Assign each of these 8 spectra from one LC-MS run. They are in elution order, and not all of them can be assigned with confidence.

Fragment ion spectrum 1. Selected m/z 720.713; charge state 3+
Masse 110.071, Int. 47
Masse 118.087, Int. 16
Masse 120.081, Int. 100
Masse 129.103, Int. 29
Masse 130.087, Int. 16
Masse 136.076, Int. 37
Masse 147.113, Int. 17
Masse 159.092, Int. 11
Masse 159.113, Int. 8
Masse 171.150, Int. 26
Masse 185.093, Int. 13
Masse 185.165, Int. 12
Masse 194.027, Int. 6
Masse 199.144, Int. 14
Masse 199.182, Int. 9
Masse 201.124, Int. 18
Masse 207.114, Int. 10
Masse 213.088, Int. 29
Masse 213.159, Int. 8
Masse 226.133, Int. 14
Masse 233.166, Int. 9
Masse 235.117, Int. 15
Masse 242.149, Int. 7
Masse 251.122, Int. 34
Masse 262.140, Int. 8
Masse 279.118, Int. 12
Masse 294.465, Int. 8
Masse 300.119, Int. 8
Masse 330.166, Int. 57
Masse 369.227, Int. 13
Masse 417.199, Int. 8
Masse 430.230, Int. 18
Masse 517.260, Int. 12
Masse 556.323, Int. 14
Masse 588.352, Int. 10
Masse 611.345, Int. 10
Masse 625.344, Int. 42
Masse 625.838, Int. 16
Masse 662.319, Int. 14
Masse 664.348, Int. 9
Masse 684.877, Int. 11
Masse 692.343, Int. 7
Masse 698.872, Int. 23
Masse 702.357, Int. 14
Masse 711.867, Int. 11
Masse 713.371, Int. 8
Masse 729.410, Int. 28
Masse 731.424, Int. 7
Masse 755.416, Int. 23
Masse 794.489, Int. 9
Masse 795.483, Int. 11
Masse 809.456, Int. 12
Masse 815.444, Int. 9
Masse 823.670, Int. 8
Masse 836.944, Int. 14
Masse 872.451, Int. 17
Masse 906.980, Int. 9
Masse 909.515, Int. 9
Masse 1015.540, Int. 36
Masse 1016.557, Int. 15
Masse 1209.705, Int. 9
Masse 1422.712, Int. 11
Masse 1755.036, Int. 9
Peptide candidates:
1. EGRPVYISLPHFLYASPDV (99%)
Cleavages seen: 10 of 18 | Source protein: Platelet glycoprotein 4 (CD36, P16671) | Stretches of unproven order: E1-Y6, S8-L9, P10-H11, P17-D18
Interpreted peaks:
- 118.09: y1
- 330.17: y3
- 417.20: y4
- 702.36: b6
- 815.44: b7
- 1015.54: b9
- 625.34: b11 2+
- 698.87: b12 2+
- 755.42: b13 2+
- 836.94: b14 2+
- 872.45: b15 2+
- 664.35: y12-H2O 2+
- 906.98: b16-H2O 2+
- 185.09: internal SP
- 201.12: internal IS
- 213.09: internal PD
- 235.12: internal PH
- 300.12: internal SPD
- 110.07: imm H
- 120.08: imm F
- 136.08: imm Y

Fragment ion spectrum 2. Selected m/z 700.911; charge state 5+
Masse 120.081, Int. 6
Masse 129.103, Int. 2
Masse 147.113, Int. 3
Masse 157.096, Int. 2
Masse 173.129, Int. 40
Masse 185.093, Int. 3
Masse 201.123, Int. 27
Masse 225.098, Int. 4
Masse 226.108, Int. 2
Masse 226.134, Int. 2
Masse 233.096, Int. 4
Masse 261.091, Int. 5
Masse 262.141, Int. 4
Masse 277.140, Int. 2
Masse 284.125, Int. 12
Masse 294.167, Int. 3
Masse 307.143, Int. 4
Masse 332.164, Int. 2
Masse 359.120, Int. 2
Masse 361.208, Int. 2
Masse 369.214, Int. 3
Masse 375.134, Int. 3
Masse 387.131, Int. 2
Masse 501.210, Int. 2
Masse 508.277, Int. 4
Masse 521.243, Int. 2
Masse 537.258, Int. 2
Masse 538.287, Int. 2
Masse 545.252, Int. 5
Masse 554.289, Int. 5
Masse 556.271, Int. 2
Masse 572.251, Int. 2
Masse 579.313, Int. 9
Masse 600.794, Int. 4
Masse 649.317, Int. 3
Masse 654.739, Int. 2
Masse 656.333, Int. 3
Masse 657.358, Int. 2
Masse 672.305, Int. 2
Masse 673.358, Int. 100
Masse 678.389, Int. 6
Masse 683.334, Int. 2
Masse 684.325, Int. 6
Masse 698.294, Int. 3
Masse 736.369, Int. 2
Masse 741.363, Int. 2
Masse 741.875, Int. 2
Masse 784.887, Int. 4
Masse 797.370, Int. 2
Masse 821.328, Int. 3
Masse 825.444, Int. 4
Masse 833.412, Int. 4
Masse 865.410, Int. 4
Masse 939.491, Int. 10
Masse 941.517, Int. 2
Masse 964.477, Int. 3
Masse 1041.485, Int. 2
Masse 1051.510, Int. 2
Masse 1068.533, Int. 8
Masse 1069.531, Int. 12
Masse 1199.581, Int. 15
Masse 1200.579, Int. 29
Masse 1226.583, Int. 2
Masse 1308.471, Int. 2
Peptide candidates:
1. SHC(cam)IAEVENDEMPADLPSLAADFVESKDVC(cam)K + an aluminium ion in place of three protons (+23.958 Da) (site open) (40%)
Interpreted peaks:
- 147.11: y1
- 307.14: y2
- 521.24: y4
- 736.37: y6
- 865.41: y7
- 964.48: y8
- 556.27: y9 2+
- 1226.58: y10
- 649.32: y11 2+
- 741.36: y13 2+
- 784.89: y14 2+
- 833.41: y15 2+
- 225.10: b2
- 698.29: b6
- 797.37: b7
- 1308.47: b11
- 654.74: b11 2+
- 129.10: y1-H2O
- 120.08: imm F

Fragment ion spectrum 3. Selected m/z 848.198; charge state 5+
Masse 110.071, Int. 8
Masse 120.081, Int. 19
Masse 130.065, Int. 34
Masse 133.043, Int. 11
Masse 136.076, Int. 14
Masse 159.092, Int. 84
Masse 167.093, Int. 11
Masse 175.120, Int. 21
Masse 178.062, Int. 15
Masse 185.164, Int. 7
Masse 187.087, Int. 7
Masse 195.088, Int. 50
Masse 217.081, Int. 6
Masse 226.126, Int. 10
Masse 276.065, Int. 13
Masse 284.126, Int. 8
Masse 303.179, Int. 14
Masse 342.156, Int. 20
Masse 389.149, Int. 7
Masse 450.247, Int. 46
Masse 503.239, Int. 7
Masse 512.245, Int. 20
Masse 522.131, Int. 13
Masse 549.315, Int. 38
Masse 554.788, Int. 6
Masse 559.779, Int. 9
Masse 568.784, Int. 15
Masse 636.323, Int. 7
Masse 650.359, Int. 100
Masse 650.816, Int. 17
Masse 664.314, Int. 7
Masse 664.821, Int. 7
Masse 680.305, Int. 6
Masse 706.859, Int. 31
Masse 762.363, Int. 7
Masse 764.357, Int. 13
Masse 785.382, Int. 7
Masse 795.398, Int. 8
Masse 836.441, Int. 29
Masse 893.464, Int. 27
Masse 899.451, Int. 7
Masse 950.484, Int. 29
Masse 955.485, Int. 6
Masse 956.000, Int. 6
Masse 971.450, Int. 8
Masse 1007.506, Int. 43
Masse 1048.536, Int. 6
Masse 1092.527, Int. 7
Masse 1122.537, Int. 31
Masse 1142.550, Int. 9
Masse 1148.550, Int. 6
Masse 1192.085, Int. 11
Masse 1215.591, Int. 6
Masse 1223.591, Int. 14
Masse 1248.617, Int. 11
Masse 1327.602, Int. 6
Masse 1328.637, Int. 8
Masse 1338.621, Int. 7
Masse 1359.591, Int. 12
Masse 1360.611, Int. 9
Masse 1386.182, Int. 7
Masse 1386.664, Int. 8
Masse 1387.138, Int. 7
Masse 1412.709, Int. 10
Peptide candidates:
1. GYFLSGWHTIYLPDC(cam)RPLTVLC(cam)DMDTDGGGWTVFQR as its M+3 isotope (90%)
Cleavages seen: 12 of 35 | Source protein: Ficolin-1 (FCN1, O00602) | Stretches of unproven order: G1-M24
Interpreted peaks:
- 175.12: y1
- 303.18: y2
- 450.25: y3
- 549.32: y4
- 650.36: y5
- 836.44: y6
- 893.46: y7
- 950.48: y8
- 1007.51: y9
- 1122.54: y10
- 1223.59: y11
- 1338.62: y12
- 217.08: internal DT
- 276.07: internal DC(cam)
- 389.15: internal LC(cam)D
- 522.13: internal C(cam)DMD
- 110.07: imm H
- 120.08: imm F
- 133.04: imm C(cam)
- 136.08: imm Y
- 159.09: imm W

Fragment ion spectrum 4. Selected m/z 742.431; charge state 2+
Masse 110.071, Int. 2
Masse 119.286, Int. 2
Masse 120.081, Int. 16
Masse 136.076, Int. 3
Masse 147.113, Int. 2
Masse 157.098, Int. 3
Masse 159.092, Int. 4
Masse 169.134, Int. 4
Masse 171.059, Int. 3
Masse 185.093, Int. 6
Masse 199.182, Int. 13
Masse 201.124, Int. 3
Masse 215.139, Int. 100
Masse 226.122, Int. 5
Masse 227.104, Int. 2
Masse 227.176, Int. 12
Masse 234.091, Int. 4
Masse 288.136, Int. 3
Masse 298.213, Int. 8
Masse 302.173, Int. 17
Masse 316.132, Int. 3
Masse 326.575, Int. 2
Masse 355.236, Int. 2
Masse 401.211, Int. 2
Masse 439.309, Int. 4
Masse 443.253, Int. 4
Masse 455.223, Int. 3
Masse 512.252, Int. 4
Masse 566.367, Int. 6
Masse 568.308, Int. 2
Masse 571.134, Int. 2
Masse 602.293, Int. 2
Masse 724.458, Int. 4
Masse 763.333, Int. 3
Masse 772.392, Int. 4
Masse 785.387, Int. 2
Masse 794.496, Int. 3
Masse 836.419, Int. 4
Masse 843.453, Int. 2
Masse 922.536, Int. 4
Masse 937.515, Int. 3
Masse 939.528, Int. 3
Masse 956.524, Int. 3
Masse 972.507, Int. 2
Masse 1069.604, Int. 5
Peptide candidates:
1. IIALGPTGAQFLSPV (85%)
Cleavages seen: 6 of 14 | Source protein: Ankyrin-1 (ANK1, P16157) | Stretches of unproven order: L4-Q10, P14-V15
Interpreted peaks:
- 215.14: y2
- 302.17: y3
- 227.18: b2
- 298.21: b3
- 922.54: b10
- 1069.60: b11
- 199.18: a2
- 157.10: internal SP-CO
- 185.09: internal SP
- 201.12: internal LS
- 355.24: internal IALG
- 455.22: internal PTGAQ
- 602.29: internal PTGAQF
- 120.08: imm F

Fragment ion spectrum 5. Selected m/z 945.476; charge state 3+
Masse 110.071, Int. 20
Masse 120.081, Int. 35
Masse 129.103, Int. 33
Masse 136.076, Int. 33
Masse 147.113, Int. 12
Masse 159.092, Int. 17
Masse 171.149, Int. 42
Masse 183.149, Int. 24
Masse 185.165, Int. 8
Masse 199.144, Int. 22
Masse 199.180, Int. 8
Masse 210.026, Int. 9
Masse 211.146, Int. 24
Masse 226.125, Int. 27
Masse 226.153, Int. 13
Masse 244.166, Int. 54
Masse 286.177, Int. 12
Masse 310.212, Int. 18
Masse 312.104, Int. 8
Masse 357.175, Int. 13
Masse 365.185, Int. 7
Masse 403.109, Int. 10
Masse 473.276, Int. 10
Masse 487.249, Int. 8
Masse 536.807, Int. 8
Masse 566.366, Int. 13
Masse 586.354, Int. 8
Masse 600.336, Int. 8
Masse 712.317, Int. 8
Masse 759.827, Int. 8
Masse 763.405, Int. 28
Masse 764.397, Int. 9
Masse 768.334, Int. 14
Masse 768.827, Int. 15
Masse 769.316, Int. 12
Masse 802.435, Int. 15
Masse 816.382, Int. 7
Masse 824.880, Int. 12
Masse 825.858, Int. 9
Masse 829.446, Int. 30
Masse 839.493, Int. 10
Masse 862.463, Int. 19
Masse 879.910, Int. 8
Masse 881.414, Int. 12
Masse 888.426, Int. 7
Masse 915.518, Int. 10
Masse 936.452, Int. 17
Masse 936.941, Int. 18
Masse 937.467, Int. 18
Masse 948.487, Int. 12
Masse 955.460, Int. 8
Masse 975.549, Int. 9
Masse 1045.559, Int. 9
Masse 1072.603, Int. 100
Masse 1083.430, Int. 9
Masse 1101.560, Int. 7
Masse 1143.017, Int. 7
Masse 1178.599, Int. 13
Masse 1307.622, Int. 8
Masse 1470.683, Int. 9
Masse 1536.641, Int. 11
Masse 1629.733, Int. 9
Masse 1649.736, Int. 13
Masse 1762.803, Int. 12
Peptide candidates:
1. VVSMDENFHPLNELIPLVYIQDPK with an aluminium ion in place of three protons (+23.958 Da) (unlocalised) (90%)
Source protein: Alpha-2-macroglobulin (A2M, P01023)
Interpreted peaks:
- 147.11: y1
- 244.17: y2
- 487.25: y4
- 600.34: y5
- 763.41: y6
- 862.46: y7
- 975.55: y8
- 1072.60: y9
- 536.81: y9 2+
- 199.14: b2
- 286.18: b3
- 1083.43: b9
- 1536.64: b13
- 768.83: b13 2+
- 1649.74: b14
- 1762.80: b15
- 129.10: y1-H2O
- 226.15: y2-H2O
- 759.83: b13-H2O 2+
- 171.15: a2
- 183.15: internal PL-CO
- 211.15: internal PL
- 310.21: internal PLV
- 357.18: internal LNE
- 473.28: internal PLVY
- 110.07: imm H
- 120.08: imm F
- 136.08: imm Y

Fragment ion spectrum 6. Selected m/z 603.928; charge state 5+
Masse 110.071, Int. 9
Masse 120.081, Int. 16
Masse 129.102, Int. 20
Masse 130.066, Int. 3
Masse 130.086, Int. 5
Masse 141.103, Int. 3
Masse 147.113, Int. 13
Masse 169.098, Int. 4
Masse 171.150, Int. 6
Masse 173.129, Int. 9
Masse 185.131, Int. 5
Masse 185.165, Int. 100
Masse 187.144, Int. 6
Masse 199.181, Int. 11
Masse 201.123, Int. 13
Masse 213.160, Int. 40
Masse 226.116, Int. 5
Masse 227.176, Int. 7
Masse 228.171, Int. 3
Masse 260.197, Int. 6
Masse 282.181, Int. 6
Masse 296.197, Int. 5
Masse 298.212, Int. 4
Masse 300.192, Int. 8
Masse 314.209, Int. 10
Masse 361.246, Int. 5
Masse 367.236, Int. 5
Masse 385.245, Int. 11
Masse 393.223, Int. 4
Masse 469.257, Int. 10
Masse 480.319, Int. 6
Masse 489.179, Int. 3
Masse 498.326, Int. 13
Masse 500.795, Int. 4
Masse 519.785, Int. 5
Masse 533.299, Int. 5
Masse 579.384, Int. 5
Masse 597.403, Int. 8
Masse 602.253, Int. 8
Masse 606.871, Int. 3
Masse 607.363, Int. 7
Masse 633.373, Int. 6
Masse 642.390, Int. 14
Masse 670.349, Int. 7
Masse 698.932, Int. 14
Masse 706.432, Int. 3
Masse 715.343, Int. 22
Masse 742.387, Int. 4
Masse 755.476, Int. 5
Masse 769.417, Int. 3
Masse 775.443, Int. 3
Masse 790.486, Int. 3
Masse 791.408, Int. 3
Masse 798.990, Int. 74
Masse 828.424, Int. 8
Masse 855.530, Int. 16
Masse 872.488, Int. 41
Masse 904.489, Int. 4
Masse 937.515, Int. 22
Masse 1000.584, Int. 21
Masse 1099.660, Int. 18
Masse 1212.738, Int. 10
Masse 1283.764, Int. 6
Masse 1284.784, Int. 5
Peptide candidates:
1. LLSHC(triox)LLVTLAAHLPAEFTPAVHASLDK (40%)
Interpreted peaks:
- 147.11: y1
- 533.30: y5
- 670.35: y6
- 769.42: y7
- 937.52: y9
- 469.26: y9 2+
- 519.79: y10 2+
- 227.18: b2
- 314.21: b3
- 602.25: b5
- 715.34: b6
- 828.42: b7
- 129.10: y1-H2O
- 130.09: y1-NH3
- 296.20: b3-H2O
- 199.18: a2
- 282.18: internal LPA
- 385.25: internal VTLA
- 393.22: internal LAAH
- 489.18: internal LSHC(triox)
- 110.07: imm H
- 120.08: imm F

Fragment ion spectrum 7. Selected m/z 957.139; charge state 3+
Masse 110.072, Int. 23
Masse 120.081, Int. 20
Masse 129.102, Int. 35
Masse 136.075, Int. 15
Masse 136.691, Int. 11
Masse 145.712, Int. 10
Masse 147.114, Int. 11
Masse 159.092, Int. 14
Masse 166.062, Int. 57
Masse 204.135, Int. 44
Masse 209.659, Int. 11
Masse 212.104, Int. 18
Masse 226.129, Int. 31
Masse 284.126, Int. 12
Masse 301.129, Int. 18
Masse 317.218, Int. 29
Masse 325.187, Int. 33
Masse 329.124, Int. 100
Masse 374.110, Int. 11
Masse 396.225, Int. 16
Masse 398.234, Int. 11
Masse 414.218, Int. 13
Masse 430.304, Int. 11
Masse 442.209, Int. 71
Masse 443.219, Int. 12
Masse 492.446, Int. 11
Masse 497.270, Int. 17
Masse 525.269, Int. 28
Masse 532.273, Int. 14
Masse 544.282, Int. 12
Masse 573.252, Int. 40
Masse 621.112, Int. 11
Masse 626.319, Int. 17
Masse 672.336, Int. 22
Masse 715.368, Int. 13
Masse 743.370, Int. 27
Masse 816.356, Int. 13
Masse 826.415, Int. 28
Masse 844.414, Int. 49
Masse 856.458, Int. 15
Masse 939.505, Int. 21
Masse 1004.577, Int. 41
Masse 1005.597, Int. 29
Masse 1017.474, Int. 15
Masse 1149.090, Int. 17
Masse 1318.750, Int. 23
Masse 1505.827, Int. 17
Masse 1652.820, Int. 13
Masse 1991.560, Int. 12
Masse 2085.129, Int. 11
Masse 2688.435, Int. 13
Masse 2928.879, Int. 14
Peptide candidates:
1. (fo)-HYLMWGLSSDFWGEKPNLSYIIGK (40%)
Interpreted peaks:
- 147.11: y1
- 204.14: y2
- 317.22: y3
- 430.30: y4
- 1004.58: y9
- 1318.75: y12
- 1149.09: y20 2+
- 166.06: b1
- 329.12: b2
- 442.21: b3
- 573.25: b4
- 816.36: b6
- 129.10: y1-H2O
- 301.13: a2
- 414.22: a3
- 212.10: internal PN
- 325.19: internal PNL
- 110.07: imm H
- 120.08: imm F
- 136.08: imm Y
- 159.09: imm W

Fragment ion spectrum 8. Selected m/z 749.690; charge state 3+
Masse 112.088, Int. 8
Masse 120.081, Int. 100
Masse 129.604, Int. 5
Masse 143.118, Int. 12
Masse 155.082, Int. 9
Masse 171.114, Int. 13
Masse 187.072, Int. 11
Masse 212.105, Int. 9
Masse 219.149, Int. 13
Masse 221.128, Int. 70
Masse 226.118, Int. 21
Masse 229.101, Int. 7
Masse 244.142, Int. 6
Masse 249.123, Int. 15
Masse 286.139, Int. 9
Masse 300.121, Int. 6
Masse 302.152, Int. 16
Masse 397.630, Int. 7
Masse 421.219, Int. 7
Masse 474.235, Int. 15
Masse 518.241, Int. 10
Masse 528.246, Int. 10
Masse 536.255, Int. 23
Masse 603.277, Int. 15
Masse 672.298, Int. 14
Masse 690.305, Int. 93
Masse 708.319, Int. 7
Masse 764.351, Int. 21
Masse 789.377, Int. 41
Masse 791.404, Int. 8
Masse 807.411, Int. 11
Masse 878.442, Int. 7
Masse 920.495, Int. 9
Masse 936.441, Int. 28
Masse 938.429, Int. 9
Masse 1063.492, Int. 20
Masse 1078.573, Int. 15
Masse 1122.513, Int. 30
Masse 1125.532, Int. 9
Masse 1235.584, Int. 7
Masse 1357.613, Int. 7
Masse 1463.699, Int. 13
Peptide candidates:
1. TFPGFFSPMLGEFVSETES(-h2o)R (75%)
2. TFPGFFSPMLGEFVSET(-h2o)ESR (10%)
The fragments leave the site open.
Source protein: Fibrinogen alpha chain (FGA, P02671)
Interpreted peaks for the first candidate:
- 244.14: y2
- 474.24: y4
- 603.28: y5
- 690.31: y6
- 789.38: y7
- 936.44: y8
- 1122.51: y10
- 1235.58: y11
- 1463.70: y13
- 249.12: b2
- 1125.53: b10
- 672.30: y6-H2O
- 221.13: a2
- 143.12: internal LG-CO
- 155.08: internal PG
- 171.11: internal LG
- 187.07: internal GE
- 229.10: internal PM
- 300.12: internal TES(-h2o)
- 302.15: internal FPG
- 536.26: internal PGFFS
- 112.09: imm R-NH3
- 120.08: imm F

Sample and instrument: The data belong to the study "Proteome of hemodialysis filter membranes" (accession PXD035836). Sample: Homo sapiens. The sample: material: hemodialysis membrane eluate; clinical group: end stage renal disease; treatment: hemodialysis; extract: chaotropic buffer elution; time: day 5; method: Orbitrap Exploris 480 with FAIMS. Digestion protease: trypsin. Fragmented using HCD.